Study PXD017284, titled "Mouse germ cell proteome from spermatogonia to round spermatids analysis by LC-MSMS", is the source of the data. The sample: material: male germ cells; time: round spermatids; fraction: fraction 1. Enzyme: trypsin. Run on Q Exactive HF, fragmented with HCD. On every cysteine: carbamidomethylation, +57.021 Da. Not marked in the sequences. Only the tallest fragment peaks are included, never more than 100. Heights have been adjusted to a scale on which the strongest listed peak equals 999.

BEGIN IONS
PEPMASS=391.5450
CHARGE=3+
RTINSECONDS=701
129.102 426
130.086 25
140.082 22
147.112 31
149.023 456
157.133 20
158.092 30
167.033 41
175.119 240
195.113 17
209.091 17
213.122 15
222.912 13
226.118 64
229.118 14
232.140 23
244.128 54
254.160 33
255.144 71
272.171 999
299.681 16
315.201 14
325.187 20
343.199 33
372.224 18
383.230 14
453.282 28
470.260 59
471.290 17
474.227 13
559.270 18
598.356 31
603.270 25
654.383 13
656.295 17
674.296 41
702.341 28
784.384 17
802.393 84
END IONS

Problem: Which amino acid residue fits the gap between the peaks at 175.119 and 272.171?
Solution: The spacing comes out at 97.052. That corresponds to proline (P), residue mass 97.053.

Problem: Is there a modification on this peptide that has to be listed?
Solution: No, nothing to report.

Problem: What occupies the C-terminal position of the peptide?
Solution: Arginine [R].

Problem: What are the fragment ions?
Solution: {"y1 +R": 175.119, "y2 +P": 272.171, "y4 +SD": 474.227, "y5 +E": 603.270, "y6 +V": 702.341, "b3 +VKD": 343.199, "b4 +K": 471.290, "y1-NH3": 158.092, "y2-H2O": 254.160, "y2-NH3": 255.144, "b3-H2O": 325.187, "b4-H2O": 453.282, "a3": 315.201, "internal VE": 229.118, "internal KD": 244.128, "internal KDK": 372.224}

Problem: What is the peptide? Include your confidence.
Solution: VKDKVESDPR
ID confidence: 0.99